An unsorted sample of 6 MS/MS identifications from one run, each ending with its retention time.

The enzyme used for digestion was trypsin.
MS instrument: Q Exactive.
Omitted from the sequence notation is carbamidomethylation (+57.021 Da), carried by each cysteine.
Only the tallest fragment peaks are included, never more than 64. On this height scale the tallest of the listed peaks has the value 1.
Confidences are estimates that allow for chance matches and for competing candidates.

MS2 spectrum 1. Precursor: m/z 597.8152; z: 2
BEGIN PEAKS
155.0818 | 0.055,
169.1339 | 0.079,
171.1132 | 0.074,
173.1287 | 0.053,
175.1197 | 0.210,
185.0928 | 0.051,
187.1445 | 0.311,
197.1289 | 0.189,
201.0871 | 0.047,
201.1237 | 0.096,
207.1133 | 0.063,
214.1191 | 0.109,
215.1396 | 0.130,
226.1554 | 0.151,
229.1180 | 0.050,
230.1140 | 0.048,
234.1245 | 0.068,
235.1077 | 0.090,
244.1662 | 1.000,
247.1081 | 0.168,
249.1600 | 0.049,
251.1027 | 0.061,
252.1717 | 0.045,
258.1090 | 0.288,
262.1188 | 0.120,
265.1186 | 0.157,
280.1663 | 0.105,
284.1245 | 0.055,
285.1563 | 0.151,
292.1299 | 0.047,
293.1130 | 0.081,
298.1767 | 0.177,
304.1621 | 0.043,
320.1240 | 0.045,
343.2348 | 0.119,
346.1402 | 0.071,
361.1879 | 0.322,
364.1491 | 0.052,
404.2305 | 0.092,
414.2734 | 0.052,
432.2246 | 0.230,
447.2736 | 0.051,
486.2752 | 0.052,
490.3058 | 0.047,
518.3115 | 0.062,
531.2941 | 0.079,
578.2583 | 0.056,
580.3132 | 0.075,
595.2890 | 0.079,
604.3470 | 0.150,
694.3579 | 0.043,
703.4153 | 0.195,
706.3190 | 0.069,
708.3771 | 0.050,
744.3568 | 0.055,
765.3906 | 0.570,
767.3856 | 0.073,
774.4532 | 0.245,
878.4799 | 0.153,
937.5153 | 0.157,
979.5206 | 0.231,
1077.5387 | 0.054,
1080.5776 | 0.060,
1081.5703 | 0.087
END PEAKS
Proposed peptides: {"GAEYAVNFVPK": 0.99}
Annotated peaks:
y2: 244.1662
internal VNF: 361.1879
b3: 258.1090
y7: 774.4532
internal AVNF: 432.2246
y6: 703.4153
y8: 937.5153
internal AVN: 285.1563
y2-18: 226.1554
y5: 604.3470
y3: 343.2348
internal AEY-18: 346.1402
internal AEY: 364.1491
a3: 230.1140
y4: 490.3058
Eluted at 75.6 min

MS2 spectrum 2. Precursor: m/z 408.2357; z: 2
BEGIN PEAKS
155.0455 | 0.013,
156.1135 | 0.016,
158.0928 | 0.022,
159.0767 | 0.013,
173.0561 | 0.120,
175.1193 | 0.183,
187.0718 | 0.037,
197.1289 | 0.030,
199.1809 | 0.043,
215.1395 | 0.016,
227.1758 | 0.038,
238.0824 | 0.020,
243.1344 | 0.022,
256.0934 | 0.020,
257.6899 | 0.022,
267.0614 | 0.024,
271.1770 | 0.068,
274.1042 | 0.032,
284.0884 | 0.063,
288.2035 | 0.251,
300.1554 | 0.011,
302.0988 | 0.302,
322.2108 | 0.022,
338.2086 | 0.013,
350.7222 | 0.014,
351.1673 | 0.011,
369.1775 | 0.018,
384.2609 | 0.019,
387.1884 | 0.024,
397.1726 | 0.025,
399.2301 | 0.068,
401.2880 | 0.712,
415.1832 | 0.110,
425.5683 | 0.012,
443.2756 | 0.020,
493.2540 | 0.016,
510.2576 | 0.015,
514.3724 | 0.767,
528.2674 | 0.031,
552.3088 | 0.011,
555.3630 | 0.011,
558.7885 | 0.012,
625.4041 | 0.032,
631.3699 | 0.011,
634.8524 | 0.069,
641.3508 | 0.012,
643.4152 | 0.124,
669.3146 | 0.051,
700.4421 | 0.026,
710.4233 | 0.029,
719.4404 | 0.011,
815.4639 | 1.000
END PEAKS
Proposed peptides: {"DGEIILR": 0.99}
Annotated peaks:
precursor: 815.4639
y4: 514.3724
y3: 401.2880
b3: 302.0988
y2: 288.2035
y1: 175.1193
y5: 643.4152
b2: 173.0561
b4: 415.1832
y2-17: 271.1770
precursor-18^2+: 399.2301
b3-18: 284.0884
internal II-28: 199.1809
internal II: 227.1758
internal GE: 187.0718
a3: 274.1042
y5-18: 625.4041
b5: 528.2674
y6: 700.4421
b4-18: 397.1726
a4: 387.1884
y5^2+: 322.2108
y4^2+: 257.6899
y1-17: 158.0928
internal EI: 243.1344
y3-17: 384.2609
internal EI-28: 215.1395
b5-18: 510.2576
y6^2+: 350.7222
b2-18: 155.0455
internal GE-28: 159.0767
b6: 641.3508
internal GEI: 300.1554
Eluted at 48.9 min

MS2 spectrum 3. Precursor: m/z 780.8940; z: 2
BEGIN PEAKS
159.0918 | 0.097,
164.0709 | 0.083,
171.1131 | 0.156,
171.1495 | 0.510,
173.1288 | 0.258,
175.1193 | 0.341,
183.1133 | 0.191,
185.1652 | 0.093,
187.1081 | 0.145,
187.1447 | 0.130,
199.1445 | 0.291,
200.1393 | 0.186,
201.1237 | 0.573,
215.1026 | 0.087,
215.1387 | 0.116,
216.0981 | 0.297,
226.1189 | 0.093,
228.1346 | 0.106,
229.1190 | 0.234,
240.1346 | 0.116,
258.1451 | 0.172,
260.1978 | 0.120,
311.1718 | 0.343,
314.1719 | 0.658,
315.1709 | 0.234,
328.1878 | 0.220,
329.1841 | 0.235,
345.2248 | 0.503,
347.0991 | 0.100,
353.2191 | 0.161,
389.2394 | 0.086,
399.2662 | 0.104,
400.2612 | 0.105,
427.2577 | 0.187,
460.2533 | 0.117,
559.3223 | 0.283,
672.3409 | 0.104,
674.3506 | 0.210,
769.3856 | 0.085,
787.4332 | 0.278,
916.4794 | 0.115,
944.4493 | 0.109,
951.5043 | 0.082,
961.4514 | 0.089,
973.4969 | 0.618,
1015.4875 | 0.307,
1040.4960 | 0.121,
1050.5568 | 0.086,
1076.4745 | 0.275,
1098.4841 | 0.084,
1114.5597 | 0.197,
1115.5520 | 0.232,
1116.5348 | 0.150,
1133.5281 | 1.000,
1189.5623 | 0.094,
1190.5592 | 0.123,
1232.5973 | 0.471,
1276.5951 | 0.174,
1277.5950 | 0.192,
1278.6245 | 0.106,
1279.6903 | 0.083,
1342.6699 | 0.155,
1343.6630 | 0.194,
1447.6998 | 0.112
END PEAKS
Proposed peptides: {"ISQVCGELDVDGLR": 0.99}
Annotated peaks:
y10: 1133.5281
y9: 973.4969
b2: 201.1237
y3: 345.2248
y11: 1232.5973
b3-18: 311.1718
y1: 175.1193
internal SQ: 216.0981
y5: 559.3223
y7: 787.4332
a2: 173.1288
b3: 329.1841
internal LD: 229.1190
internal LDV: 328.1878
y6: 674.3506
b2-18: 183.1133
internal QV-28: 200.1393
internal GL: 171.1131
internal DV-28: 187.1081
y4: 460.2533
y8: 916.4794
y13: 1447.6998
internal QV: 228.1346
internal DV: 215.1026
Eluted at 82.0 min

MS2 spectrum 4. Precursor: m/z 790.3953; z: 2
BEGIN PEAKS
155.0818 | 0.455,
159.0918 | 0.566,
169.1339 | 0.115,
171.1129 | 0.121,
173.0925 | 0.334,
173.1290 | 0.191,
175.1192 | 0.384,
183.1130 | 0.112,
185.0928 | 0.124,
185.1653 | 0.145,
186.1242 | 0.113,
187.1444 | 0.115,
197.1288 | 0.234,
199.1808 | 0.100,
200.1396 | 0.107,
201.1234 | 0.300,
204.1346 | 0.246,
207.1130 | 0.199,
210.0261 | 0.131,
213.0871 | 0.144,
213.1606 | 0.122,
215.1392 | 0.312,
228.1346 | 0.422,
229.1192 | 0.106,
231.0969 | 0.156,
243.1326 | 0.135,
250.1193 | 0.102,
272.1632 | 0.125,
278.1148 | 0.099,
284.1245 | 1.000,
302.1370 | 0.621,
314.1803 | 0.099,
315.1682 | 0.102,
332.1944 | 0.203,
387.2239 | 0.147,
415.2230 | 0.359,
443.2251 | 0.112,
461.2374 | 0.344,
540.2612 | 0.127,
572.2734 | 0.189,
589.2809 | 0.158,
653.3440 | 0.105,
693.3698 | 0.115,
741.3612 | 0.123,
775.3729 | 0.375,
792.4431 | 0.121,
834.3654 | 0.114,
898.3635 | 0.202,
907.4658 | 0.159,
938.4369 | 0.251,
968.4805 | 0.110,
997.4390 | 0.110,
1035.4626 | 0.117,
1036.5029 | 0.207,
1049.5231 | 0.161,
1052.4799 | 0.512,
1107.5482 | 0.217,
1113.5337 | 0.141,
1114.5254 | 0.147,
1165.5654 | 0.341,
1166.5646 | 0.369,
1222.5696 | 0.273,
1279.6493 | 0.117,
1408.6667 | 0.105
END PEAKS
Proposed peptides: {"ATEIINYWQEQGK": 0.99}
Annotated peaks:
b3-18: 284.1245
b3: 302.1370
imm. W: 159.0918
y8: 1052.4799
b2-18: 155.0818
internal IN: 228.1346
y6: 775.3729
y9 13C: 1166.5646
b4: 415.2230
y4: 461.2374
y9: 1165.5654
b2: 173.0925
internal EI-28: 215.1392
y7: 938.4369
y2: 204.1346
y3: 332.1944
y5-17: 572.2734
internal TE: 231.0969
a4: 387.2239
internal TE-18: 213.0871
internal EI: 243.1326
y8-17: 1035.4626
y2-18: 186.1242
y4-18: 443.2251
internal IN-28: 200.1396
internal NY-28: 250.1193
y3-17: 315.1682
internal NY: 278.1148
y3-18: 314.1803
Eluted at 86.2 min

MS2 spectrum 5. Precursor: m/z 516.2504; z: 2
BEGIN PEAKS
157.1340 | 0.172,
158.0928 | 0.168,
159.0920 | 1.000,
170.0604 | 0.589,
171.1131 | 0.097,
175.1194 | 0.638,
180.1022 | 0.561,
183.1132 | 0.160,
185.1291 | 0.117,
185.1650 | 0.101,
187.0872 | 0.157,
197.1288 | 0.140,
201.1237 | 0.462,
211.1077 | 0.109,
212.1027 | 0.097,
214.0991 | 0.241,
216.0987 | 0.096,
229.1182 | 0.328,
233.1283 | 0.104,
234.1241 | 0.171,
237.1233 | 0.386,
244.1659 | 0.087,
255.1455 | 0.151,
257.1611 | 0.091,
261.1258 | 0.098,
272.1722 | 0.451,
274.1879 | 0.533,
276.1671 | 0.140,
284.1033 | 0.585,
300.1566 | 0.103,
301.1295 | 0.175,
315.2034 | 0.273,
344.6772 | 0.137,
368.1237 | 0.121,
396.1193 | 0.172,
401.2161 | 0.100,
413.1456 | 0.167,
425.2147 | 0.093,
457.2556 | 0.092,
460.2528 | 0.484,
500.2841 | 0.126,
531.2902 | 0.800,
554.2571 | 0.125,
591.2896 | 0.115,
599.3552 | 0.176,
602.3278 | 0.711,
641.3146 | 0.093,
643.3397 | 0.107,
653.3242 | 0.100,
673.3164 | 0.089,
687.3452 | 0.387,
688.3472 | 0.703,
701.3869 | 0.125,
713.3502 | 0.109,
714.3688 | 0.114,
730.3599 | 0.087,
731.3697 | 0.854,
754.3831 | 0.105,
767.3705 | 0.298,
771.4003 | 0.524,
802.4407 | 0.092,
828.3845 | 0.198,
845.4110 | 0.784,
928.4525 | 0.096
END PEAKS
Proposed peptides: {"WNEAAGEVR": 0.99}
Annotated peaks:
imm. W: 159.0920
y7: 731.3697
y5: 531.2902
y8: 845.4110
y6: 602.3278
y1: 175.1194
b2-17: 284.1033
y2: 274.1879
y4: 460.2528
internal EV-28: 201.1237
internal EV: 229.1182
y8-17: 828.3845
b2: 301.1295
y1-17: 158.0928
b3-17: 413.1456
internal EV-18: 211.1077
y2-17: 257.1611
Eluted at 36.0 min

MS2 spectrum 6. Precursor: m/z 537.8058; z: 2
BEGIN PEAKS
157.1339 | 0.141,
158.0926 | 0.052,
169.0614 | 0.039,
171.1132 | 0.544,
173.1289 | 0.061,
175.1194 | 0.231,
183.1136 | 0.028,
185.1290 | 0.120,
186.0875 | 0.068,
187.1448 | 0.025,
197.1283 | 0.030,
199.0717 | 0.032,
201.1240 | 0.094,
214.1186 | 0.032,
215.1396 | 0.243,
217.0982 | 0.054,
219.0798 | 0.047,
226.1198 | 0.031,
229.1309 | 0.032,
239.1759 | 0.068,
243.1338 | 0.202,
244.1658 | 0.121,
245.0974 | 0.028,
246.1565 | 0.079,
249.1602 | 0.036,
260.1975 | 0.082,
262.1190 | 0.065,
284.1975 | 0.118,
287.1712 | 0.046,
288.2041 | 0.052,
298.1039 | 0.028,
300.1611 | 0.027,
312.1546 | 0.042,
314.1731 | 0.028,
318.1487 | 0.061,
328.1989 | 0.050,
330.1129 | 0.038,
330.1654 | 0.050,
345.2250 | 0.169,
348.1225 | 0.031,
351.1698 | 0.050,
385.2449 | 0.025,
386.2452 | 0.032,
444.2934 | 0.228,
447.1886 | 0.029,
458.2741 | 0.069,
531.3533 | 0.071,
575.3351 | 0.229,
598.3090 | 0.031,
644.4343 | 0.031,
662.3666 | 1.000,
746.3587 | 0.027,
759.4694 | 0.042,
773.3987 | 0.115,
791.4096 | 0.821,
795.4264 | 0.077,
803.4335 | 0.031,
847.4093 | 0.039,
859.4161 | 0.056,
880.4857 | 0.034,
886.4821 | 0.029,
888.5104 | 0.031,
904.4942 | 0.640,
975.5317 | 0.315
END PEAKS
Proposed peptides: {"VALESMVVAR": 0.99}
Annotated peaks:
y6: 662.3666
y7: 791.4096
y8: 904.4942
b2: 171.1132
y9: 975.5317
internal LE-28: 215.1396
y1: 175.1194
y5: 575.3351
y4: 444.2934
internal LE: 243.1338
y3: 345.2250
internal AL-28: 157.1339
internal AL: 185.1290
b3: 284.1975
y7-18: 773.3987
y2: 246.1565
internal SMV: 318.1487
y1-17: 158.0926
internal LES: 330.1654
y3-17: 328.1989
internal SM: 219.0798
internal LES-18: 312.1546
internal ESM-18: 330.1129
y2-17: 229.1309
internal ESM: 348.1225
internal ESMV: 447.1886
y8-18: 886.4821
internal ALE: 314.1731
Eluted at 75.5 min